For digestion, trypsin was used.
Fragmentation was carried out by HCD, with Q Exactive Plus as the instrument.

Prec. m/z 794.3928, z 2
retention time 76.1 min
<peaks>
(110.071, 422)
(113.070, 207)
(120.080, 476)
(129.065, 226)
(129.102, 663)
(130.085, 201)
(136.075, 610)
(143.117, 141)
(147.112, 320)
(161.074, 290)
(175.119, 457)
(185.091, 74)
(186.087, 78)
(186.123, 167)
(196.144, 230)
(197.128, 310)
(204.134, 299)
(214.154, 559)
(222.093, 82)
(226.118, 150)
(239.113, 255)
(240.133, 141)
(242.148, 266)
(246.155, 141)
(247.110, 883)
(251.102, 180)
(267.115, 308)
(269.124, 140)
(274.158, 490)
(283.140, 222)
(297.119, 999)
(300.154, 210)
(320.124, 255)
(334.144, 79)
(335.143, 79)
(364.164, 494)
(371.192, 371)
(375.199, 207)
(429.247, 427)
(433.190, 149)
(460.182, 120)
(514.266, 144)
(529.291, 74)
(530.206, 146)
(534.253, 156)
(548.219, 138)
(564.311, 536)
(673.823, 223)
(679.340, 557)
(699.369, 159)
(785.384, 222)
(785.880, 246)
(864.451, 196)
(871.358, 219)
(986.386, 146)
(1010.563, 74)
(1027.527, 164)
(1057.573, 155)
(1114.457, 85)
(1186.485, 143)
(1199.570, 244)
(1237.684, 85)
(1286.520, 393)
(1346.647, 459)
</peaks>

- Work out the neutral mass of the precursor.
  The m/z less the proton mass (1.00728), all multiplied by 2, is 1586.771 Da.

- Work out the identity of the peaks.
  y(1) +K at 147.112, y(2) +G at 204.134, y(3) +C[Carbamidomethyl] at 364.164, y(6) +TTI at 679.340, y(7) +K[Carbamidomethyl] at 864.451, y(8) +Y at 1027.527, y(8)++ at 514.266, y(10) +GD at 1199.570, y(11) +F at 1346.647, y(11)++ at 673.823, b(2) +QI at 242.148, y(1)-H2O at 129.102, y(1)-NH3 at 130.085, y(2)-H2O at 186.123, a(2) at 214.154, parent-H2O++ at 785.384, parent-NH3++ at 785.880, int. FGD at 320.124, F immonium at 120.080, Y immonium at 136.075

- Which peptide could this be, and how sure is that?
  QIFGDYK[Carbamidomethyl]TTIC[Carbamidomethyl]GK
Estimated probability: 90%

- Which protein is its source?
  Myelin proteolipid protein (Plp1, P60202), residues 99 to 111.

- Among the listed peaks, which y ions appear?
  y1, y2, y3, y6, y7, y8, y10 and y11.

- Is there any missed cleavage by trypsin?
  Zero.